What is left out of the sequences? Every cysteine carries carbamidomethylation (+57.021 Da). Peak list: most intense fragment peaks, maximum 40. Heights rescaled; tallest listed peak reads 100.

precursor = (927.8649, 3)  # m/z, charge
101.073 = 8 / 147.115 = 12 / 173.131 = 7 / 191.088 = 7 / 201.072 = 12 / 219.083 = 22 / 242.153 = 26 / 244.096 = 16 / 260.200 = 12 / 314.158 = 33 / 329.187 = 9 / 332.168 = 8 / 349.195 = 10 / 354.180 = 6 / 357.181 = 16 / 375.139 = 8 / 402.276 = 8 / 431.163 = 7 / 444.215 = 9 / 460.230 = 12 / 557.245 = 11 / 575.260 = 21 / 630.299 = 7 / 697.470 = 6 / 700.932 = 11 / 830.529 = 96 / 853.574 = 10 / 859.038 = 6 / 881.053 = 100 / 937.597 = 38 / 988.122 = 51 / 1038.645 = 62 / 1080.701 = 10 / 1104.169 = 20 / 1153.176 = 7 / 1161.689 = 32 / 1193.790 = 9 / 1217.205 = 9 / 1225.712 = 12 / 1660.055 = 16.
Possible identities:
* MSIQDMTTITPQQLINIRPVVAAIK - 0.99
Chemical formula: C122H213N33O36S2
Calculated mass: 2780.5292 Da
Mass error: +15.7 ppm
Bond coverage: 16 of 24
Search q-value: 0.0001
Source protein: DNA-directed RNA polymerase subunit beta (rpoB, A0A1D2JV75)
Position in protein: 433-457
Taxon: Brochothrix thermosphacta
Precursor neutral mass: 2780.573 Da
Annotation:
881.05: y16²⁺
830.53: y15²⁺
1038.65: y19²⁺
988.12: y18²⁺
937.60: y17²⁺
314.16: b3-H2O
1161.69: y21²⁺
242.15: internal-IQ
219.08: b2
575.26: b5
1104.17: y20²⁺
357.18: internal-IQD
244.10: internal-QD
1660.06: y15
260.20: y2
460.23: b4
1225.71: y22²⁺
201.07: b2-H2O
147.12: y1
557.25: b5-H2O
1080.70: y10
853.57: y8
1217.21: y22-NH3²⁺
444.22: internal-SIQD
1193.79: y11
329.19: internal-SIQ
375.14: internal-QDM
332.17: b3
101.07: imm. Q
402.28: y4
1153.18: y21-NH3²⁺
191.09: a2
354.18: internal-PQQ
697.47: y7

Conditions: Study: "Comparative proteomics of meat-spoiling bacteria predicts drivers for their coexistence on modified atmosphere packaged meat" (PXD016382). Sample details: material: bacterial cells; medium: meat simulation medium; time: exponential growth phase. Protease for the digest: trypsin. Instrument and fragmentation method: Q Exactive HF-X, HCD.